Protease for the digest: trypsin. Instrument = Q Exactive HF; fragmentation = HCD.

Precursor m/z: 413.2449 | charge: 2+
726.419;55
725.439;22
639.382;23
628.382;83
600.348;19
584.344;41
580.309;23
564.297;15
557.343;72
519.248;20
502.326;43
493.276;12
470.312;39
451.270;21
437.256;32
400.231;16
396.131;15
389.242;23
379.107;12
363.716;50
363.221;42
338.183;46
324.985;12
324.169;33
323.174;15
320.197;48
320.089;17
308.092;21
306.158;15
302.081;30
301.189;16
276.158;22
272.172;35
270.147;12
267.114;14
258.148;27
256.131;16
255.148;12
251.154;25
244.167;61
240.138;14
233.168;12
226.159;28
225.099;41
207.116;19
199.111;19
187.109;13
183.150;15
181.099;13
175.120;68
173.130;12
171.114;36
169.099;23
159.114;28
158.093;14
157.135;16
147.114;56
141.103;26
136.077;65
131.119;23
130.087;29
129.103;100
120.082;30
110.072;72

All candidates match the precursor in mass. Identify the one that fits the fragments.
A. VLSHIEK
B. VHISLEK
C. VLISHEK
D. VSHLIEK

D, VSHLIEK. b and y ions matched in the spectrum: 6 for A, 6 for B, 4 for C and 11 for D.

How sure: 0.99
Fragment assignments: y1 147.114 | y2 276.158 | y3 389.242 | y4 502.326 | y5 639.382 | y5^2 320.197 | y6 726.419 | y6^2 363.716 | b2 187.109 | b3 324.169 | b4 437.256 | y1-H2O 129.103 | y1-NH3 130.087 | y2-H2O 258.148 | b2-H2O 169.099 | b3-H2O 306.158 | a2 159.114 | SHL internal 338.183 | SHLI internal 451.270 | immonium H 110.072